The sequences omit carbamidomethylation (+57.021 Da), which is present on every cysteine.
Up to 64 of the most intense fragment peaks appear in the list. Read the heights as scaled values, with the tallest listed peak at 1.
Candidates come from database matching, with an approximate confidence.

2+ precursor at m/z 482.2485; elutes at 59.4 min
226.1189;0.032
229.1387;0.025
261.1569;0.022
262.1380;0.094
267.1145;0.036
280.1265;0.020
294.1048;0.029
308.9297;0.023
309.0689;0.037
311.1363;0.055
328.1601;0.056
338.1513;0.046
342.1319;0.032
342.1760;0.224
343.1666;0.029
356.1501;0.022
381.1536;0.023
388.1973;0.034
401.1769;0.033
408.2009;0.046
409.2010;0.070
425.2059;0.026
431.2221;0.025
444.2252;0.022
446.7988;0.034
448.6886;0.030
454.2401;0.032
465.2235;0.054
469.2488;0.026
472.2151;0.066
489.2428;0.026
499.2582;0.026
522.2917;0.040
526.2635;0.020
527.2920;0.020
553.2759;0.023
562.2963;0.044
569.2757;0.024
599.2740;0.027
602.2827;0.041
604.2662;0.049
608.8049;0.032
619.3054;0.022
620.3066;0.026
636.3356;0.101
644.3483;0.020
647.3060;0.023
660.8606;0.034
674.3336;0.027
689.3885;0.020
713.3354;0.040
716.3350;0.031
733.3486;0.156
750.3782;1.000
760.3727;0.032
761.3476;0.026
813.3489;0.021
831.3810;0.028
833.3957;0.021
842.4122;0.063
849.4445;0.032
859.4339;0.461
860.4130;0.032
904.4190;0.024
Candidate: NVNNLFDK - confident
Molecular formula: C42H66N12O14; Precursor mass error: +0.3 ppm; Intensity explained: 48%; Bond coverage: 6 of 7; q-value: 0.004
Ions assigned: [(261.16, "LF internal"), (262.14, "y2"), (311.14, "b3-NH3"), (328.16, "b3"), (342.18, "NNL internal"), (409.20, "y3"), (489.24, "NNLF internal"), (522.29, "y4"), (619.31, "y5-NH3"), (636.34, "y5"), (733.35, "y6-NH3"), (750.38, "y6"), (849.44, "y7")]

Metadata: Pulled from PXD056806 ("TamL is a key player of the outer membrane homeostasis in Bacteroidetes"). The sample material stems from Flavobacterium johnsoniae. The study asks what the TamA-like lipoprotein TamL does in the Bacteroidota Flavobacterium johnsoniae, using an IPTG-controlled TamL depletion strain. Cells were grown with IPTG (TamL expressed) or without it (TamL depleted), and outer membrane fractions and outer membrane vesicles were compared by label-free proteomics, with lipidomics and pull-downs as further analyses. Outer membrane or OMV proteins digested by FASP with trypsin; nanoLC (C18 Aurora 25 cm, 60 min gradient) on timsTOF Pro with DDA-PASEF. Recorded for this sample: medium: CYE medium. The protease used was trypsin. The instrument was timsTOF Pro.